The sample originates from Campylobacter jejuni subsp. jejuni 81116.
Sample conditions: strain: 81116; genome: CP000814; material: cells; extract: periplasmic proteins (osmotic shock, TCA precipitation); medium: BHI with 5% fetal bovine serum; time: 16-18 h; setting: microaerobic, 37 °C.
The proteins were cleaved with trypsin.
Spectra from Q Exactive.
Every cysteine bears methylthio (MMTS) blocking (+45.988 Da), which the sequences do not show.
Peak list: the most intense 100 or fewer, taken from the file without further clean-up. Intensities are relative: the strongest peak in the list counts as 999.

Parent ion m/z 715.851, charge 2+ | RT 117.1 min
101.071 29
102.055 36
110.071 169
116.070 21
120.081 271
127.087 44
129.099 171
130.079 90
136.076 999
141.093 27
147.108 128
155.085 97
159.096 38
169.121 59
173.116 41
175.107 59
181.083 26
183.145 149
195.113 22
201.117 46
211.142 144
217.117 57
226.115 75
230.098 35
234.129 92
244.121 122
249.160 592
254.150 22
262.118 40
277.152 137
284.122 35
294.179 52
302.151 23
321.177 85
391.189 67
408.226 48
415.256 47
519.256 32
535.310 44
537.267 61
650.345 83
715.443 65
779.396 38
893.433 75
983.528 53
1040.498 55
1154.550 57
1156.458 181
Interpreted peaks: y2 = 294.18 | y3 = 408.23 | y4 = 537.27 | y5 = 650.35 | y6 = 779.40 | y7 = 893.43 | y8 = 1040.50 | y9 = 1154.55 | b2 = 277.15 | b3 = 391.19 | y4-H2O = 519.26 | a2 = 249.16 | internal-NF = 262.12 | Imm-E = 102.06 | Imm-F = 120.08 | Imm-Y = 136.08
Possible identities:
- YLNFNEIENFK (99%)
Molecular formula: C67H95N15O20
Calculated monoisotopic mass: 1429.6878 Da
Explained intensity: 54%
Observed mass: 1429.687 Da
Order not fixed by the main ion series: Y1-L2, F10-K11